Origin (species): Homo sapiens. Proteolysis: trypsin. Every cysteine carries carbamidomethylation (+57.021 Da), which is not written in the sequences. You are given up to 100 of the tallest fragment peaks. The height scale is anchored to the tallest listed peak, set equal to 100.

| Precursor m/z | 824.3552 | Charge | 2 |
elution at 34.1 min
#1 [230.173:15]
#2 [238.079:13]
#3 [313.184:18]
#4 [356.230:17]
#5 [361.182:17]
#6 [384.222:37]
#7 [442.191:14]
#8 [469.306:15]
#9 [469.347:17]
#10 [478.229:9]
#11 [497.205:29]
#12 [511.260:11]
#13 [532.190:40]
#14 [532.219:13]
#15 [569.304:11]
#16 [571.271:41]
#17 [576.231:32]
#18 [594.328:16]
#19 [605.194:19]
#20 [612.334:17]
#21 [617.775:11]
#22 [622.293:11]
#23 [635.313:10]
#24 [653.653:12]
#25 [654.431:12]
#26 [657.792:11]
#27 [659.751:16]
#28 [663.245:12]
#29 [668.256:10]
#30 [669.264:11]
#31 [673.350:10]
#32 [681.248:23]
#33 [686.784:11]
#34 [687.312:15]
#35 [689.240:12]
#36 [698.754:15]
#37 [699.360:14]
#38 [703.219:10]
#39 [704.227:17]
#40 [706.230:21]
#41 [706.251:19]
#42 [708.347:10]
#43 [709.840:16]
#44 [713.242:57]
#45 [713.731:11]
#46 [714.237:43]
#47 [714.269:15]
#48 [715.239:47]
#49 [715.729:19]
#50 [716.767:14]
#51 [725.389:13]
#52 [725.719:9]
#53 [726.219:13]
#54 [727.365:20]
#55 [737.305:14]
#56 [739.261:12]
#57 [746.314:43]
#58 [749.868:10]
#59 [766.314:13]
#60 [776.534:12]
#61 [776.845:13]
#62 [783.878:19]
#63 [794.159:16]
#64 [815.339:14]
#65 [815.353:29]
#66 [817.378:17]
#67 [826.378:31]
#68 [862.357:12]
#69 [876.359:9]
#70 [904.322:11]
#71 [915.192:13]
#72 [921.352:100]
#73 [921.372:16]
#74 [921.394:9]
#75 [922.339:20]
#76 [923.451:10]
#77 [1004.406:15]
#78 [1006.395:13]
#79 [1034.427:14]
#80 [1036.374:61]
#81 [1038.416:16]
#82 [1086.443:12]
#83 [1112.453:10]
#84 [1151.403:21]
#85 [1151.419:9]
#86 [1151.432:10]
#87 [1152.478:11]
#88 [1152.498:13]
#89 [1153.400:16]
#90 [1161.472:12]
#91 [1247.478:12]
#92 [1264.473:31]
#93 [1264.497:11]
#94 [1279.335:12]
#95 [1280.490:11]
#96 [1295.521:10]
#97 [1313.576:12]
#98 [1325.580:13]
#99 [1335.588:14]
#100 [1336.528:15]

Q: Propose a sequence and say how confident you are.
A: GVGVALDDPYENY(ph)R
Match confidence: 0.95

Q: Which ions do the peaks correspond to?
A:
921.352: y6
1036.374: y7
746.314: y12^2
532.190: y3
384.222: b5
815.353: precursor-H2O^2
1151.403: y8
727.365: b8
313.184: b4
612.334: b7
356.230: a5
659.751: y10-NH3^2
594.328: b7-H2O
737.305: y12-H2O^2
1247.478: y9-NH3
1264.497: y9
904.322: y6-NH3
668.256: y10^2

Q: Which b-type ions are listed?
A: b4, b5, b7 and b8.

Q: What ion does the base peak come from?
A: m/z 921.352 is labelled y6, which refers to the last 6 residues (PYENYR), charge 1+.

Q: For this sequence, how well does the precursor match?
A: Referenced to the computed m/z of 824.3562, the error is -1.2 ppm.